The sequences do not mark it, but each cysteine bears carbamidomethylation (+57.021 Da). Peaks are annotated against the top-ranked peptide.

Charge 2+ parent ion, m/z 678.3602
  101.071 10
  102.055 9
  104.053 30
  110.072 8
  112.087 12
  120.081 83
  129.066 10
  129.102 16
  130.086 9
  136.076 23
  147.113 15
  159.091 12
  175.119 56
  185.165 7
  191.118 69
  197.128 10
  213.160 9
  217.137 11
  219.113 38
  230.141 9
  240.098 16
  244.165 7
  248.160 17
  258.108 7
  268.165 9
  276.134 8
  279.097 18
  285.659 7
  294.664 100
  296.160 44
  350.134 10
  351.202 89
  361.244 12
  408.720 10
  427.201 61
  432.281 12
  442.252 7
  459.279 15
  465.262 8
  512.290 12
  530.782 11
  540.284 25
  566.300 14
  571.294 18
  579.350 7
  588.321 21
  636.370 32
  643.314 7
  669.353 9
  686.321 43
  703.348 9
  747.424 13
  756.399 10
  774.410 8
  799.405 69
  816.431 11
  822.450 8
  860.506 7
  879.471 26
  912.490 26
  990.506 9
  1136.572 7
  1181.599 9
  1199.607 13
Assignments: imm(Q) 101.071, imm(E) 102.055, imm(M) 104.053, imm(R-NH3) 112.087, y(1) 175.119, a(2) 197.128, a(3) 268.165, b(3) 296.160, y(6) 2+ 408.720, b(4) 427.201, y(3)-NH3 442.252, y(3) 459.279, y(7) 2+ 465.262, a(5) 512.290, y(8) 2+ 530.782, b(5) 540.284, y(9) 2+ 566.300, y(4)-NH3 571.294, y(4) 588.321, parent-H2O 2+ 669.353, y(5)-NH3 686.321, y(5) 703.348, y(6)-NH3 799.405, y(6) 816.431, y(7)-NH3 912.490, b(10) 1181.599
Leading candidate: (-17.03)-QLAMILDEQRR
Reliability: 99%
Alternative assignments: -
Calculated mass: 1354.7027 Da | Explained intensity: 42% | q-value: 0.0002 | Protein: Lectin, mannose-binding, 1 (lman1, A0A8C4H2J1) | Protein's organism: Dicentrarchus labrax | Residues the ladder does not order: Q1-L2, Q9-R10
Apparently also in the isolation window: AFEQGWGFALTK (2+), giving y(1) 147.113, b(2) 219.113, y(2) 248.160, y(3) 361.244, y(4) 432.281, y(5) 579.350, y(6) 636.370, y(7) 822.450, y(8) 879.471, y(10) 1136.572

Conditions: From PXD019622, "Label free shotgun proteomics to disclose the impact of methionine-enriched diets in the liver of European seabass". The specimen is from Dicentrarchus labrax. Digestion was done with trypsin. Analysis was carried out on Q Exactive.